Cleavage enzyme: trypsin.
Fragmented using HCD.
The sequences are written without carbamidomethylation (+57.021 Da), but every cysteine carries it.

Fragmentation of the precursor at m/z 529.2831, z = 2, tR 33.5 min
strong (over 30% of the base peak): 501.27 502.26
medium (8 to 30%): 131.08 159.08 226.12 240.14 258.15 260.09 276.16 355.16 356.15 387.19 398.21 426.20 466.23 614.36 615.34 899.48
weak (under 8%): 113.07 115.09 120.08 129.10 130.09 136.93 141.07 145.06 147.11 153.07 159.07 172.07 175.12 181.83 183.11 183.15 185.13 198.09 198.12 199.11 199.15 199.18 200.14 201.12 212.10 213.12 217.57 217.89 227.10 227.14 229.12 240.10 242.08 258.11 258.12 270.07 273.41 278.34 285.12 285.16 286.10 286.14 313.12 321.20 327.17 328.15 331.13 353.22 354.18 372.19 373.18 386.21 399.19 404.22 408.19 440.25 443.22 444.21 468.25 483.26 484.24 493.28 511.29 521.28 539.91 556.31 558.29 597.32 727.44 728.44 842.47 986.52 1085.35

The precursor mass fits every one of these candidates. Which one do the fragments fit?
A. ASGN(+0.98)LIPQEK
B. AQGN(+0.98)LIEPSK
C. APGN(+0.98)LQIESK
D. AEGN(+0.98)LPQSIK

It is A, ASGN(+0.98)LIPQEK. A count of matched b and y ions gives 12 for A, 2 for B, 3 for C and 3 for D.

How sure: 99%
Peak identities: y1 (147.11), y2 (276.16), y3 (404.22), y4 (501.27), y5 (614.36), y6 (727.44), y7 (842.47), y8 (899.48), y9 (986.52), b2 (159.08), b4 (331.13), b5 (444.21), y1-18 (129.10), y1-17 (130.09), y2-18 (258.15), y3-18 (386.21), y3-17 (387.19), y4-18 (483.26), y4-17 (484.24), y5-17 (597.32), b2-18 (141.07), b3-18 (198.09), b4-18 (313.12), b5-18 (426.20), a2 (131.08), int. SG (145.06), int. PQ-28 (198.12), int. N(+0.98)L-28 (201.12), int. PQ (226.12), int. N(+0.98)L (229.12), int. QE-18 (240.10), int. SGN(+0.98)-18 (242.08), int. QE (258.11), int. SGN(+0.98) (260.09), int. GN(+0.98)L (286.14), int. PQE (355.16), int. SGN(+0.98)L (373.18), int. IPQE (468.25)